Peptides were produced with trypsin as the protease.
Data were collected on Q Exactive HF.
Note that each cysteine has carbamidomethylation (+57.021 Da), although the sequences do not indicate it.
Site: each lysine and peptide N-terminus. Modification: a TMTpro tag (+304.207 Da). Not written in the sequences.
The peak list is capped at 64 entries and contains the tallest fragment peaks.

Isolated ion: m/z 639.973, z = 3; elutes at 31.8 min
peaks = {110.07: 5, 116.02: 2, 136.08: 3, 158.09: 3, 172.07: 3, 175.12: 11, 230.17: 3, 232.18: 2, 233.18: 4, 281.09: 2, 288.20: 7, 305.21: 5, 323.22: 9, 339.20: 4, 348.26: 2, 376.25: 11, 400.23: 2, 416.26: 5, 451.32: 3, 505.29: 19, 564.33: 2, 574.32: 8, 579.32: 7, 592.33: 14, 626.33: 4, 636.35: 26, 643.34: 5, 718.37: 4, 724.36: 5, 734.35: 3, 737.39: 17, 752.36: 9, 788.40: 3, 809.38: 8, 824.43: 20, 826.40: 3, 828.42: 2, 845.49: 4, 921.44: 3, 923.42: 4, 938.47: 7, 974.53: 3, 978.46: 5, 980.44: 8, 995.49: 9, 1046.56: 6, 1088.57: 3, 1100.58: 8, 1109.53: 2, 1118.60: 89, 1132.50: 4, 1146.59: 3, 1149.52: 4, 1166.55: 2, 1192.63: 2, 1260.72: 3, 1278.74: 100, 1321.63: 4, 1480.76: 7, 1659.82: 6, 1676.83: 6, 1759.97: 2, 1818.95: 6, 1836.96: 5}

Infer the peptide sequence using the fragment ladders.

A precursor at m/z 639.973 with charge 3+ means a neutral mass of 1916.897 Da.

Series: y; read from: C-terminus; start: water plus a proton (19.018):
y1 175.12: +156.10 = R
y2 288.20: +113.08 = L/I
y3 416.26: +128.06 = Q
y4 579.32: +163.06 = Y
y5 636.35: +57.03 = G
y6 737.39: +101.04 = T
y7 824.43: +87.04 = S
y8 938.47: +114.04 = N
y9 995.49: +57.02 = G
y10 1109.53: +114.04 = N
y11 1166.55: +57.02 = G
MH+ minus the last y ion: 751.35 = a gap, left open

b series, N-terminal end first, starting from the mass of a proton (1.007):
b1 376.25: +375.24 = A with the terminal +304.21
b2 505.29: +129.04 = E
b3 592.33: +87.04 = S
b4 752.36: +160.03 = C(+57.02)
b5 809.38: +57.02 = G
b6 923.42: +114.04 = N
b7 980.44: +57.02 = G

For the matched peptide, AESCGNGNSTGYQIR, the calculated mass is 1916.897 Da. Caveat: nothing in these steps tells L from I.

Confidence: 99%
Marked peaks:
mz,ion
175.12,y_1
288.20,y_2
416.26,y_3
579.32,y_4
636.35,y_5
737.39,y_6
824.43,y_7
938.47,y_8
995.49,y_9
1109.53,y_10
1166.55,y_11
376.25,b_1
505.29,b_2
592.33,b_3
752.36,b_4
809.38,b_5
923.42,b_6
980.44,b_7
158.09,y_1-NH3
921.44,y_8-NH3
978.46,y_9-NH3
1149.52,y_11-NH3
574.32,b_3-H2O
734.35,b_4-H2O
348.26,a_1
564.33,a_3
724.36,a_4
136.08,imm(Y)
305.21,cleaved tag